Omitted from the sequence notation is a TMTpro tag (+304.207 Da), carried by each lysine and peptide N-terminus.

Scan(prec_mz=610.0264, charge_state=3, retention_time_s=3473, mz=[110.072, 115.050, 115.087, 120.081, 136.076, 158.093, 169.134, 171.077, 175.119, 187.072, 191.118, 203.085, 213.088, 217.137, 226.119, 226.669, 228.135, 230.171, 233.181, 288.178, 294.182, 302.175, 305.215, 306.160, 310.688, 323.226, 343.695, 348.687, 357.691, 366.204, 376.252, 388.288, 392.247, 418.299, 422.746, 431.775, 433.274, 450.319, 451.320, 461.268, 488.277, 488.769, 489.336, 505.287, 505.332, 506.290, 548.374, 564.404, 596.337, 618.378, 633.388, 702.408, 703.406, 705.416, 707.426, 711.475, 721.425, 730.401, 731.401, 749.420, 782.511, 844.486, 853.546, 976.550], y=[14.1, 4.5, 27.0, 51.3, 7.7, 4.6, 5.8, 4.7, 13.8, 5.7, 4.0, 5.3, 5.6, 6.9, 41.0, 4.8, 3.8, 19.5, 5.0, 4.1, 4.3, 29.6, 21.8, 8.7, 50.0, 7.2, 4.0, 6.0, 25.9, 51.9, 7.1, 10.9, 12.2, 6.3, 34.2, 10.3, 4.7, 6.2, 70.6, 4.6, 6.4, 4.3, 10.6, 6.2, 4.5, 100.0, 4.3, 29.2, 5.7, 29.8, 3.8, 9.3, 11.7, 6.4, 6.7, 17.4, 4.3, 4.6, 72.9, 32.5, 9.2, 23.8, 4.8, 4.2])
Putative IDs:
1. SNPQLMAAFIK: firm, 99%
Modifications: only the fixed ones
Monoisotopic mass: 1827.0574 Da
Precursor mass error: -0.0 ppm
Bonds covered: 9 of 10
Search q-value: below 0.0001
Protein: CREB-binding protein (CREBBP, Q92793)
Position in protein: 2092-2102
Precursor neutral mass: 1827.057 Da
Stretches of unproven order: P3-Q4
Assigned peaks:
b2+: 506.29
b4+: 731.40
y1+: 451.32
imm F: 120.08
y2+: 564.40
b5+: 844.49
whole tag: 305.22
y3+: 711.48
b1+: 392.25
a4+: 703.41
y4+: 782.51
b2-H2O+: 488.28
y5+: 853.55

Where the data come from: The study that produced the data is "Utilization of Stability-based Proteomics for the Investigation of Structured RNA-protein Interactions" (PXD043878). Organism(s): Homo sapiens. Experimental condition: strain: LNCaP; material: nuclear lysate. Proteolysis was carried out with trypsin. Spectra were acquired by HCD fragmentation; the instrument was Orbitrap Exploris 480.